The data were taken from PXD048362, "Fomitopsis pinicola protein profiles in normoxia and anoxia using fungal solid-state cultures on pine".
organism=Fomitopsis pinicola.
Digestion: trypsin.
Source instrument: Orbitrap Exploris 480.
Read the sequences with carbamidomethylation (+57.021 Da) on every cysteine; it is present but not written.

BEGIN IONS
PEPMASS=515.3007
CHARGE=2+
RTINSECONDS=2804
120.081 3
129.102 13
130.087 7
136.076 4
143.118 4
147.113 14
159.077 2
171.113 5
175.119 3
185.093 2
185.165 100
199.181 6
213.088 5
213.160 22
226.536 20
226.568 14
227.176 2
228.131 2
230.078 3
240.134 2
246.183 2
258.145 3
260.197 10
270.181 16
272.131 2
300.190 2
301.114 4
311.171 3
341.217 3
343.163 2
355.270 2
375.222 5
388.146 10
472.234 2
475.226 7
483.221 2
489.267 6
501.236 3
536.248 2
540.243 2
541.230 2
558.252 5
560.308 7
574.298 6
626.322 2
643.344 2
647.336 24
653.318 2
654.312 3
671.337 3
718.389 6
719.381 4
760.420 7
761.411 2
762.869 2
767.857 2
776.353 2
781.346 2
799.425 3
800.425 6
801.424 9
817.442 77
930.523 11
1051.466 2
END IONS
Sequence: VIGLSANDLK [99%]
Modifications: none | Molecular formula: C45H80N12O15 | Error: +0.2 ppm | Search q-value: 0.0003 | Order taken from the database: none
Identified fragments: [(147.113, "y1+"), (260.197, "y2+"), (375.222, "y3+"), (489.267, "y4+"), (560.308, "y5+"), (647.336, "y6+"), (760.420, "y7+"), (817.442, "y8+"), (930.523, "y9+"), (213.160, "b2+"), (270.181, "b3+"), (129.102, "y1-H2O+"), (130.087, "y1-NH3+"), (799.425, "y8-H2O+"), (185.165, "a2+"), (143.118, "internal IG-CO"), (159.077, "internal SA"), (171.113, "internal IG"), (230.078, "internal ND"), (240.134, "internal GLS-H2O"), (258.145, "internal GLS"), (301.114, "internal AND"), (343.163, "internal NDL"), (388.146, "internal SAND")]
Probable second peptide in the scan: LLNLVGENR, 2+, precursor 514.30. Ions: y1+ 175.119, b2+ 227.176, b3+ 341.217, y4+ 475.226, y5+ 574.298, y7+ 801.424